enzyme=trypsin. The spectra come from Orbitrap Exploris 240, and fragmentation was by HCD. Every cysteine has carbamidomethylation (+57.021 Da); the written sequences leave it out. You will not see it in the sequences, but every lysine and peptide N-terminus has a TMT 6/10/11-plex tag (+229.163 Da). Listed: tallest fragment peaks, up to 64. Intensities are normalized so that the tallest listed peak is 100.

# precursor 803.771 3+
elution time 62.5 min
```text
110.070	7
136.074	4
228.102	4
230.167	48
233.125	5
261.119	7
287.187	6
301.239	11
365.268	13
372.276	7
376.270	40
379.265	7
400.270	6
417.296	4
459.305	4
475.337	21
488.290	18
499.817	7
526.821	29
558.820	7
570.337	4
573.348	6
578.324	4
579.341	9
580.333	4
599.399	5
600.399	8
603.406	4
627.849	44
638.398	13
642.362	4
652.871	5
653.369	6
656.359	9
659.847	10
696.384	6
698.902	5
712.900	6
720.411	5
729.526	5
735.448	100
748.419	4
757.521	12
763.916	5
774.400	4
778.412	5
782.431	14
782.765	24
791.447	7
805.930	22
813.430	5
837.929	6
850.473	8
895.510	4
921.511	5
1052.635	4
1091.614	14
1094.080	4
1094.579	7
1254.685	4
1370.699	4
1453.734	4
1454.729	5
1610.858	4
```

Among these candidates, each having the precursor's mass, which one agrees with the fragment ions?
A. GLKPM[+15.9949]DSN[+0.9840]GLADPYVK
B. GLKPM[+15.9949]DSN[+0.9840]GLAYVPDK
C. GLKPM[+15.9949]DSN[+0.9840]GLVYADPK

Which one? A, GLKPM[+15.9949]DSN[+0.9840]GLADPYVK.

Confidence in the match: fairly high
What each peak is: 376.270 y1, 475.337 y2, 638.398 y3, 735.448 y4, 850.473 y5, 921.511 y6, 1091.614 y8, 287.187 b1, 400.270 b2, 757.521 b3, 379.265 b3²⁺, 558.820 b6²⁺, 659.847 b8²⁺, 837.929 b12²⁺, 1052.635 b6-CH4SO, 1254.685 b8-CH4SO, 1610.858 b12-CH4SO, 372.276 a2, 729.526 a3, 136.074 immonium Y, 230.167 intact tag